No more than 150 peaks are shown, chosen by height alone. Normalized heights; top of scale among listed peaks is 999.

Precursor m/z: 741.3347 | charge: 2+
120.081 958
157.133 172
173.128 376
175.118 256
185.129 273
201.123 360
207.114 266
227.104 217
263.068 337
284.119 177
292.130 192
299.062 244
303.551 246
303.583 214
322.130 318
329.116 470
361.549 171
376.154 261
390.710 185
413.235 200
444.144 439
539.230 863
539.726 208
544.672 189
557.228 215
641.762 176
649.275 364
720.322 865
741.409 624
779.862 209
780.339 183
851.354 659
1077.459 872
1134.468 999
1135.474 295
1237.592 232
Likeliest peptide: ISFGPEMASEEER
Confidence in the match: 99%
Not ruled out: n/a
Modifications: none
Molecular formula: C62H96N16O24S
Mass error: +3.0 ppm
Cleavages seen: 7 of 12
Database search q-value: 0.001
Source protein: Ribosyldihydronicotinamide dehydrogenase [quinone] (NQO2, Q3SZT2)
Residues: 189-201
Protein's organism: Bos taurus
Precursor neutral mass: 1480.655 Da
Marked peaks: F immonium 120.081 | a2 173.128 | y1 175.118 | b2 201.123 | internal PE 227.104 | internal SFG 292.130 | y9++ 539.230 | y5 649.275 | y6 720.322 | y7 851.354 | y9 1077.459 | y10 1134.468 | y10 M+1 1135.474

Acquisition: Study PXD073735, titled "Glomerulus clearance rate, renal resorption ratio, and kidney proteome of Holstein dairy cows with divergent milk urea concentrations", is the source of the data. The sample comes from Bos taurus. Proteins were subjected to digestion with trypsin. Instrument for these spectra: Q Exactive HF.